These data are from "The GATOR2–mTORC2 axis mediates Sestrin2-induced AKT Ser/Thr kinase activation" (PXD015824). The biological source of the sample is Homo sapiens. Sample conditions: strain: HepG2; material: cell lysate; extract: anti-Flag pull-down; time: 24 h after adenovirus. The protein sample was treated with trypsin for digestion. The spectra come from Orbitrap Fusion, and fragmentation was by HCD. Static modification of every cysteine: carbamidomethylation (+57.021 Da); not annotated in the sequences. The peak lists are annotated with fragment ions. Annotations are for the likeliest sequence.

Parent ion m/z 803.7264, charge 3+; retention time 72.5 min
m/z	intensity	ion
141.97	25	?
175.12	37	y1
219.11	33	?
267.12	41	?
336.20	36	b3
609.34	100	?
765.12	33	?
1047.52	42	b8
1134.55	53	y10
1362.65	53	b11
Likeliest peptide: VVHWYFSQLDSNSSNDINKR - 0.90
Mods: none
Chemical formula: C106H157N31O34
Theoretical neutral mass: 2408.1509 Da
Error: +2.7 ppm
Bond coverage: 5 of 19
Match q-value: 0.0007
From protein: SPARC-related modular calcium-binding protein 1 (SMOC1, Q9H4F8)
Location: 363-382